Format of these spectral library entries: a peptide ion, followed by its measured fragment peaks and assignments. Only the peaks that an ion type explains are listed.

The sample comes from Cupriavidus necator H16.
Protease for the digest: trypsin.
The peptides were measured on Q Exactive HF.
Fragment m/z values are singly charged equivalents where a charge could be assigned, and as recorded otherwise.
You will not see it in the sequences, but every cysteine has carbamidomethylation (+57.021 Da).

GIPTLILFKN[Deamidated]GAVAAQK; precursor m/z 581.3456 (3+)
101.0715=93 <imm. Q>
120.0810=206 <imm. F>
129.1024=739 <y1-H2O+>
130.0867=75 <y1-NH3+>
143.1181=999 <a2+>
147.1133=213 <y1+>
171.1131=341 <b2+>
181.0973=185 <PT-H2O internal>
187.1442=96 <TL-CO internal>
199.1076=204 <PT internal>
199.1811=122 <LI-CO internal>
215.1396=106 <TL internal>
227.1757=77 <LI internal>
257.1608=58 <y2-H2O+>
258.1456=125 <y2-NH3+>
275.1720=57 <y2+>
276.1718=63 <FK internal>
294.1819=170 <y6++>
312.1927=191 <IPT internal>
328.2222=59 <TLI internal>
340.2614=57 <LIL internal>
346.2080=78 <y3+>
417.2468=93 <y4+>
425.2753=140 <IPTL internal>
538.3628=49 <PTLIL internal>
644.3729=140 <y7+>
759.3956=270 <y8+>
887.4893=48 <y9+>
888.4986=49 <y9+ 13C>
1034.5697=70 <y10+>
Conf.: almost certain